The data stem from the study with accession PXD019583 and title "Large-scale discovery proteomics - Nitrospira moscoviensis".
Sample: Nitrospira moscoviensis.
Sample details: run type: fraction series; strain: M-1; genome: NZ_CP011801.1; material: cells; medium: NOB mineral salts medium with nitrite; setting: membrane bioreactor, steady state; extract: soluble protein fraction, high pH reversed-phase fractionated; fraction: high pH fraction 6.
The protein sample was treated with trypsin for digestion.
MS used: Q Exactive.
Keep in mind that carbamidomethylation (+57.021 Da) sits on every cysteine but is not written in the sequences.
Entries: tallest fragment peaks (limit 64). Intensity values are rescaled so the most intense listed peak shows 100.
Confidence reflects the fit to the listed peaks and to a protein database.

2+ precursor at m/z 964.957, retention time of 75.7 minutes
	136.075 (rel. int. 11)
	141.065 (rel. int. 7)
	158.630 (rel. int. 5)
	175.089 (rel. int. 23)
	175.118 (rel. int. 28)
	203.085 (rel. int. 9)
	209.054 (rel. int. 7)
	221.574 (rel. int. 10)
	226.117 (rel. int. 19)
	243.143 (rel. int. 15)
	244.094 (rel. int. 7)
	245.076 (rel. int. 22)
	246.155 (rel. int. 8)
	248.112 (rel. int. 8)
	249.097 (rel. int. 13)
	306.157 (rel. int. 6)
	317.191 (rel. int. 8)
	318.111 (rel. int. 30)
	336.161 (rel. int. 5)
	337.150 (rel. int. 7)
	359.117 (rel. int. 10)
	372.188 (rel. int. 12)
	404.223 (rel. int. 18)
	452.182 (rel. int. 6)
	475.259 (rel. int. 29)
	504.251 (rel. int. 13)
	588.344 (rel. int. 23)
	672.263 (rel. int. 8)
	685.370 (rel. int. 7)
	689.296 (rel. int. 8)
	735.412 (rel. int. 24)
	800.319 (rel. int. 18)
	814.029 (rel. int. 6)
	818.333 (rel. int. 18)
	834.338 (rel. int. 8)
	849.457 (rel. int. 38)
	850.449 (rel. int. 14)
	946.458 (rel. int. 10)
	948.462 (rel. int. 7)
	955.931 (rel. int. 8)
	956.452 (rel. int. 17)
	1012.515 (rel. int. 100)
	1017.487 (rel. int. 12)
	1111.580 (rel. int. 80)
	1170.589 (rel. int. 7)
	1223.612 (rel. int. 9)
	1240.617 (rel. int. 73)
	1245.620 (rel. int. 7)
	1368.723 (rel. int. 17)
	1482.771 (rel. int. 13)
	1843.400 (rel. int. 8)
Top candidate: AMDENKEVYNFLASAAR (prob. 99%)
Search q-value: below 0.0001; Source protein: Aconitate hydratase A (acnA, A0A0K2G845); Residues: 108-124; Precursor neutral mass: 1927.899 Da
Ion assignments: imm(Y) 136.075 | a2 175.089 | y1 175.118 | b2 203.085 | NK internal 243.143 | EN internal 244.094 | DE internal 245.076 | y2 246.155 | y3 317.191 | b3 318.111 | DEN internal 359.117 | ENK internal 372.188 | y4 404.223 | y5 475.259 | y6 588.344 | b6-NH3 672.263 | b6 689.296 | y7 735.412 | b7-H2O 800.319 | b7 818.333 | y8 849.457 | prec-NH3++ 956.452 | y9 1012.515 | y10 1111.580 | y11-NH3 1223.612 | y11 1240.617 | y12 1368.723 | y13 1482.771